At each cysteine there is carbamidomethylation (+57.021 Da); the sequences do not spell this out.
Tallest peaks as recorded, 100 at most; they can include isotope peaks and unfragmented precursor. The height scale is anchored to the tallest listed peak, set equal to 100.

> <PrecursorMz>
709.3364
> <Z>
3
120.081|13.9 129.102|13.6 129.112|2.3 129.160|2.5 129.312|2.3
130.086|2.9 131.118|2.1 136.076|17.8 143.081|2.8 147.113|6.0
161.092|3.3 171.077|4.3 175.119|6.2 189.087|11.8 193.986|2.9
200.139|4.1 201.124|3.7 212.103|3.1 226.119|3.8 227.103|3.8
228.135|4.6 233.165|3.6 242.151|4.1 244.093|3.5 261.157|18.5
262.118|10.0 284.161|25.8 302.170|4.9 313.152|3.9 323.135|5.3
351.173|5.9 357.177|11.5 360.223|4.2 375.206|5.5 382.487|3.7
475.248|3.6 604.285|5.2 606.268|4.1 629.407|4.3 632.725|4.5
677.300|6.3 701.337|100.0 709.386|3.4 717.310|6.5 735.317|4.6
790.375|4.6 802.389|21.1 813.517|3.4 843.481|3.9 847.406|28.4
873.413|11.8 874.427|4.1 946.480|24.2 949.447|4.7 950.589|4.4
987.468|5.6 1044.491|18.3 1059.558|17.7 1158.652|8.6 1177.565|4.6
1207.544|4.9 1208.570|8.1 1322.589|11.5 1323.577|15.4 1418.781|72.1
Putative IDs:
* STLFNLQDYGNATPEYHR [0.99]
Formula: C94H136N26O31; Mass error: +0.4 ppm; Residues whose order the peaks leave open: S1-T2, F4-Q7, Y16-H17
Marked peaks: 175.119 is y1 | 475.248 is y3 | 604.285 is y4 | 701.337 is y5 | 351.173 is y5++ | 802.389 is y6 | 873.413 is y7 | 987.468 is y8 | 1044.491 is y9 | 1207.544 is y10 | 1322.589 is y11 | 189.087 is b2 | 302.170 is b3 | 717.310 is y12-NH3++ | 171.077 is b2-H2O | 284.161 is b3-H2O | 161.092 is a2 | 200.139 is internal NL-CO | 227.103 is internal PE | 228.135 is internal NL | 242.151 is internal LQ | 244.093 is internal QD | 262.118 is internal FN | 357.177 is internal LQD | 375.206 is internal LFN | 120.081 is immonium F | 129.112 is immonium R | 136.076 is immonium Y

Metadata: Organisms in this study: Spodoptera frugiperda and Trichoplusia ni. Recorded for this sample: strain: High Five; material: cells; extract: tryptic peptides, high pH reversed-phase prefractionated; method: MaxQuant Andromeda peak list, HCD FTMS. The protease here was trypsin. Multiply charged fragments may be listed at their singly charged m/z, since the data were charge-deconvoluted.